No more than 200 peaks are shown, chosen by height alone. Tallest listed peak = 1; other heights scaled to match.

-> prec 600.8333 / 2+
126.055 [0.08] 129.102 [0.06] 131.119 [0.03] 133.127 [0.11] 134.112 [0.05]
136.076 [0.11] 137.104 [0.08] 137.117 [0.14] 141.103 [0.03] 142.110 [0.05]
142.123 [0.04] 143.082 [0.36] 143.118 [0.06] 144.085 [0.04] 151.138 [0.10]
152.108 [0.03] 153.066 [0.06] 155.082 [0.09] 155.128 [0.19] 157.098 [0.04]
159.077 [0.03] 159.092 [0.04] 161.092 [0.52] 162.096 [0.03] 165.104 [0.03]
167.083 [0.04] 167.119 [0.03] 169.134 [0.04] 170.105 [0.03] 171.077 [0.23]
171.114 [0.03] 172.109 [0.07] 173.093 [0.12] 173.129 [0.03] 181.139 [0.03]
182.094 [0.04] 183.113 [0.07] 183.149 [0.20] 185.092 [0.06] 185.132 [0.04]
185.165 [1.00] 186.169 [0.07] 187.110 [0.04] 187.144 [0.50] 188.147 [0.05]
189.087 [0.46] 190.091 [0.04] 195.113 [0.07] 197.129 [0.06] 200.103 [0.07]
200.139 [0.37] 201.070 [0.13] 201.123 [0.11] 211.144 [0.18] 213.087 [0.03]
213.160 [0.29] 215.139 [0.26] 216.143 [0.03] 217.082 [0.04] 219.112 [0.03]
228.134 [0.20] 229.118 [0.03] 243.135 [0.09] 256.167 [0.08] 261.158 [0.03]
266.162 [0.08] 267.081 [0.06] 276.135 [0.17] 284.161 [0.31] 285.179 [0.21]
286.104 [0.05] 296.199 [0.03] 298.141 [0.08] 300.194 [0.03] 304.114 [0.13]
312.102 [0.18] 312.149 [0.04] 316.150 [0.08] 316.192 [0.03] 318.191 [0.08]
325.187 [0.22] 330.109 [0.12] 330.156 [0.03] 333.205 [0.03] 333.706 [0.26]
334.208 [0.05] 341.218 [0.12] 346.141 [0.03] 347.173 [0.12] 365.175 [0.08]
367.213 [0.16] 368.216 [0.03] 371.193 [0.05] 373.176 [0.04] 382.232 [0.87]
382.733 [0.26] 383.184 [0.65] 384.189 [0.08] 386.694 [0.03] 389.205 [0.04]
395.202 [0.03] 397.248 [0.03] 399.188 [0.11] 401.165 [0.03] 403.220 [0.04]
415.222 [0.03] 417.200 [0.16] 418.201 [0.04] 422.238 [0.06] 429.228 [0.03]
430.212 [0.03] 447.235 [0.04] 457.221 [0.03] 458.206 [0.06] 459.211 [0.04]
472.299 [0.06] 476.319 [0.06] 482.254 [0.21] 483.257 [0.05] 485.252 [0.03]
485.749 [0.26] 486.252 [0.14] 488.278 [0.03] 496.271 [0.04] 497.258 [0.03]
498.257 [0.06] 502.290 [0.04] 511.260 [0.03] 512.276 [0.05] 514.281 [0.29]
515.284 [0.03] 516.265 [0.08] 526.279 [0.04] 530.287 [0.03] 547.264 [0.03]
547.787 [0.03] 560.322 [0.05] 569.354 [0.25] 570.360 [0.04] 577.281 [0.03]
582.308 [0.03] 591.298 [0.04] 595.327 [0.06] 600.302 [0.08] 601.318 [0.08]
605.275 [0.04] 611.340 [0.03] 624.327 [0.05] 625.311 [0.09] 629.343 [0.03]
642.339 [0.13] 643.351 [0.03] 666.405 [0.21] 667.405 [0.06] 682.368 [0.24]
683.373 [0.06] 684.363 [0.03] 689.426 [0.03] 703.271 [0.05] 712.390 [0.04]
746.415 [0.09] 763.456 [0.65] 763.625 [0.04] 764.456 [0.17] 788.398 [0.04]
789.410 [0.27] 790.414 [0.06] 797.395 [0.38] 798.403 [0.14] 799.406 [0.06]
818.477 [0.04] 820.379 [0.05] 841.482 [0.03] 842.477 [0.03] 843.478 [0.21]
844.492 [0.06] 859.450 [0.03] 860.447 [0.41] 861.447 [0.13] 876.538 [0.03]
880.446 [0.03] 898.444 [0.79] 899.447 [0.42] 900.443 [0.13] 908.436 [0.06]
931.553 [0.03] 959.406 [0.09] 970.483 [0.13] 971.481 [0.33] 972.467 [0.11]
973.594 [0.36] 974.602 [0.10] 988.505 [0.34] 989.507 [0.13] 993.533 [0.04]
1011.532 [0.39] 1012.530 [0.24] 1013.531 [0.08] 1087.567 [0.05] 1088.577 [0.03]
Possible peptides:
1) LVQAFQFTDK(+4.03) | 99%
Molecular formula: C56H81[2H]4N13O16 | Calculated mass: 1199.6488 Da | Matched intensity: 21% | Bond coverage: 9 of 9 | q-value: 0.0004 | Protein: Peroxiredoxin-1 (PRDX1, Q06830) | Observed mass: 1199.652 Da
Matched peaks:
ion	m/z
a2	185.165
y7	860.447
y8	988.505
y8-NH3	971.481
b2	213.160
y4	514.281
y6	789.410
y8-H2O²⁺	485.749
y3	367.213
y8-H2O²⁺ iso1	486.252
y8 iso1	989.507
y7 iso1	861.447
y5	642.339
b3	341.218
int QAF	347.173
y1-H2O	133.127
y1	151.138
y5-NH3	625.311
y2	266.162
a2 iso1	186.169
y6 iso1	790.414
y9	1087.567
y1-NH3	134.112
y5-H2O	624.327
y4-H2O	496.271
y6-NH3²⁺	386.694
y4 iso1	515.284
y3 iso1	368.216
y4-NH3	497.258
y9 iso1	1088.577

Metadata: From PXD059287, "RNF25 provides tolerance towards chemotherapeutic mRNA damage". Derived from Homo sapiens. Experimental condition: strain: HAP1; material: cells; dose: 5 µM; time: 4 hours; extract: diGly (ubiquitin remnant) peptide enrichment. Peptides were generated by digestion with trypsin. Instrument and fragmentation method: Q Exactive Plus, HCD.